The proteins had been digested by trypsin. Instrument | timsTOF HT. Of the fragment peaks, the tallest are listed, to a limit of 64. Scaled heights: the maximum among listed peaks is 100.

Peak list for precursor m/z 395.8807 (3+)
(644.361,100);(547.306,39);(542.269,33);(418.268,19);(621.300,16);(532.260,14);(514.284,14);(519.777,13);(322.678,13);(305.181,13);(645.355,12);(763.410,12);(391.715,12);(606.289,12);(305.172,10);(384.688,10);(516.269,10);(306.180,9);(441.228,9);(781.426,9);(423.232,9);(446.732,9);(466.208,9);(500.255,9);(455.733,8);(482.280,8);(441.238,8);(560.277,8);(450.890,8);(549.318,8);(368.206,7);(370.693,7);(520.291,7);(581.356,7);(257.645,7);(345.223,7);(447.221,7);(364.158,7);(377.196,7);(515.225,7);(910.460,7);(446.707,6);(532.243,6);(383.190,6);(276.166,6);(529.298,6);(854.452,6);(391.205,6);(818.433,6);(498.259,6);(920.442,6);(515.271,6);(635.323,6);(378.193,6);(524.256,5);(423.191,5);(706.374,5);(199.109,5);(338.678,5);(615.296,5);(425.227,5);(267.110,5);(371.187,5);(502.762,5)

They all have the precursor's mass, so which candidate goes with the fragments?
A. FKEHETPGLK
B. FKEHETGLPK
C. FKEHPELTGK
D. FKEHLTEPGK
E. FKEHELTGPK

C
Matched b and y ions: 8 for A, 8 for B, 13 for C, 8 for D and 8 for E.

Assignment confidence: 0.99
Annotated peaks: [(644.361, "y6+"), (547.306, "y5+"), (542.269, "b4+"), (418.268, "y4+"), (519.777, "y9++"), (322.678, "y6++"), (305.181, "y3+"), (763.410, "y7-H2O+"), (384.688, "b6++"), (441.228, "b7++"), (781.426, "y7+"), (446.732, "y8-H2O++"), (455.733, "y8++"), (447.221, "y8-NH3++"), (364.158, "internal EHP"), (910.460, "y8+"), (276.166, "b2+"), (529.298, "y5-H2O+"), (524.256, "b4-H2O+"), (267.110, "internal EH")]